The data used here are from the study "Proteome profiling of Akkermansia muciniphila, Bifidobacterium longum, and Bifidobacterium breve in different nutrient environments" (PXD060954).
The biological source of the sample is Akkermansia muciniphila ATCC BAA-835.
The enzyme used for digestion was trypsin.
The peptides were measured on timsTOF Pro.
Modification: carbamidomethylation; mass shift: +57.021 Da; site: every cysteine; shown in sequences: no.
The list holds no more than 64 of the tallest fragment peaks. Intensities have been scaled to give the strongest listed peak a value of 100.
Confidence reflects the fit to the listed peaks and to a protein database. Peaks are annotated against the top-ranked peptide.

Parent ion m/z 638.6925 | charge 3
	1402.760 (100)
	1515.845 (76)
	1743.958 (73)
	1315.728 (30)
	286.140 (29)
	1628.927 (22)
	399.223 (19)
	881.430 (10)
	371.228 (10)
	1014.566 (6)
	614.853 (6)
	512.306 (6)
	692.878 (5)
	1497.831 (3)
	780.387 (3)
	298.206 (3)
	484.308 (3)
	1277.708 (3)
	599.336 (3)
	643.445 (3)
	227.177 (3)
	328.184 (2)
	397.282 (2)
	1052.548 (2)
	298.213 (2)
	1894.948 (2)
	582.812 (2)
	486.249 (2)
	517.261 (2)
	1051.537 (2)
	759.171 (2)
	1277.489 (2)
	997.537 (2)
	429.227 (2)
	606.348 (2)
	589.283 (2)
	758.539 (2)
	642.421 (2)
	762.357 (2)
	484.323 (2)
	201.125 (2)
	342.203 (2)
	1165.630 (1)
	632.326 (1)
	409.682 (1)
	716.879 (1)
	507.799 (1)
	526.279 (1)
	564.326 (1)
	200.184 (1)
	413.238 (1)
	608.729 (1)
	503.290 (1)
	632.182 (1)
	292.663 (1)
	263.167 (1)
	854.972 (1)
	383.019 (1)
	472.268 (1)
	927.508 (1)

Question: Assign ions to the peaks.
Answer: 472.268 = y(8)++, 1014.566 = y(9) +A, 564.326 = y(10)++ +L, 614.853 = y(11)++ +T, 1315.728 = y(12) +S, 1402.760 = y(13) +S, 1515.845 = y(14) +I, 1628.927 = y(15) +I, 1743.958 = y(16) +D, 286.140 = b(3) +AVD, 399.223 = b(4) +I, 512.306 = b(5) +I, 599.336 = b(6) +S, 997.537 = y(9)-NH3, 692.878 = y(13)-H2O++, 1497.831 = y(14)-H2O, 371.228 = a(4), 484.308 = a(5), 328.184 = VDI internal, 342.203 = DII internal

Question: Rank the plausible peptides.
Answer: AVDIISSTLAEGDRVVIR
Chance of being right: 99%
Lower-ranked matches: none close
Another precursor seems to contribute: LLAVTEESLFR (2+), giving 298.213 = b(3), 397.282 = b(4), 780.387 = y(6), 881.430 = y(7), 1051.537 = y(9)